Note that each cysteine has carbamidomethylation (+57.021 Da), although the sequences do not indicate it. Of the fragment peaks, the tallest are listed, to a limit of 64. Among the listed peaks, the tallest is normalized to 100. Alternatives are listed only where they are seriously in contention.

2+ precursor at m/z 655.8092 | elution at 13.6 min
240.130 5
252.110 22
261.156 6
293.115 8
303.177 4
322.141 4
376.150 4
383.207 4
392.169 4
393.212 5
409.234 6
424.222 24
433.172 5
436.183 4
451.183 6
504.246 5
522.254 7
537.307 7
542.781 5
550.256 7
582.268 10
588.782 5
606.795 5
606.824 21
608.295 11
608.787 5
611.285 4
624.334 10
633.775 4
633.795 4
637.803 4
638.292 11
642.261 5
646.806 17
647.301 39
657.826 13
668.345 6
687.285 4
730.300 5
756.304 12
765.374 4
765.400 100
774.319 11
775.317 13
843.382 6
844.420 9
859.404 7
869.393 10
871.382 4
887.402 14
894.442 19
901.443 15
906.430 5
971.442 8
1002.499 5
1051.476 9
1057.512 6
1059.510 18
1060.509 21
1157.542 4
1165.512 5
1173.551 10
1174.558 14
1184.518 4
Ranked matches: {"HNGTGGYSIYGGK": "confident, 99%"}
Mods: none; Theoretical neutral mass: 1309.6051 Da; Precursor error: -1.0 ppm; Explained intensity: 40%; Bonds covered: 9 of 12; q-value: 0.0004
Matched peaks:
240.130 5 ?
252.110 22 b2
261.156 6 y3
293.115 8 ?
303.177 4 ?
322.141 4 ?
376.150 4 ?
383.207 4 ?
392.169 4 b4-H2O
393.212 5 ?
409.234 6 ?
424.222 24 y4
433.172 5 ?
436.183 4 ?
451.183 6 ?
504.246 5 ?
522.254 7 ?
537.307 7 y5
542.781 5 ?
550.256 7 ?
582.268 10 ?
588.782 5 ?
606.795 5 ?
606.824 21 ?
608.295 11 ?
608.787 5 ?
611.285 4 ?
624.334 10 y6
633.775 4 ?
633.795 4 ?
637.803 4 ?
638.292 11 ?
642.261 5 ?
646.806 17 precursor-H2O²⁺
647.301 39 precursor-NH3²⁺
657.826 13 ?
668.345 6 ?
687.285 4 b7
730.300 5 ?
756.304 12 b8-H2O
765.374 4 ?
765.400 100 ?
774.319 11 b8
775.317 13 ?
843.382 6 ?
844.420 9 y8
859.404 7 a9
869.393 10 b9-H2O
871.382 4 ?
887.402 14 b9
894.442 19 ?
901.443 15 y9
906.430 5 ?
971.442 8 ?
1002.499 5 y10
1051.476 9 ?
1057.512 6 ?
1059.510 18 y11
1060.509 21 y11 isotope
1157.542 4 ?
1165.512 5 ?
1173.551 10 y12
1174.558 14 ?
1184.518 4 ?

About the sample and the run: Organism(s): Adineta vaga. Sample conditions: material: whole animal soluble protein extract. The enzyme used for digestion was trypsin. These spectra were measured on timsTOF Pro.